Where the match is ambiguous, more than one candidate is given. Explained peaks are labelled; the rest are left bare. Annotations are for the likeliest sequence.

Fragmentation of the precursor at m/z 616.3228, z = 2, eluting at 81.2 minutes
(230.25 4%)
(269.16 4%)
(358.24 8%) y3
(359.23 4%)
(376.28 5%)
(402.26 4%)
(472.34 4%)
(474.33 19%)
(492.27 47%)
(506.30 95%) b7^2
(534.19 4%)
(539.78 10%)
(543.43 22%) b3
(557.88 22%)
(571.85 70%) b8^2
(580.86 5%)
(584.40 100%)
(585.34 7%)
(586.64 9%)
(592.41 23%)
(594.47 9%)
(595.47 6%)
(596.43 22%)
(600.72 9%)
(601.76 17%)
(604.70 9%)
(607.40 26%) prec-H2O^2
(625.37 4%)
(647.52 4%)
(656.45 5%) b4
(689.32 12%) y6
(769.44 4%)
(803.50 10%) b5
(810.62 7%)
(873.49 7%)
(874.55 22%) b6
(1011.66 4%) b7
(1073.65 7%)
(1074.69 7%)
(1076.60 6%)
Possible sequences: {"[TMT6plex]-VVDLM[Oxidation]AHMA": 0.99}
PTMs: a TMT 6/10/11-plex tag on the N-terminus and oxidation on M5
Formula: C50[13C]4H91N12[15N]O15S2
Precursor error: +0.6 ppm
Explained intensity: 41%
Bonds covered: 6 of 8
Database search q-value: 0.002
Protein: Glyceraldehyde-3-phosphate dehydrogenase (GAPDH, P04406)
Location: 324-332
Observed mass: 1230.631 Da
Stretches of unproven order: V1-D3

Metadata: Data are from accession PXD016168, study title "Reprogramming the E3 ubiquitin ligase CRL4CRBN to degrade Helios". organism=Homo sapiens. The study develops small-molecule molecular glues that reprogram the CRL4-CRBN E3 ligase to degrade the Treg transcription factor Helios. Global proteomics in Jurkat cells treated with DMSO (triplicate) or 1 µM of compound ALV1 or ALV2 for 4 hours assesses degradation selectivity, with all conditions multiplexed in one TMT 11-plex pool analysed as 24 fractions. Protease used: trypsin. Peptides were fragmented with CID and the spectra were recorded on Orbitrap Fusion Lumos. The fragment scans are low resolution (about ±0.5 m/z).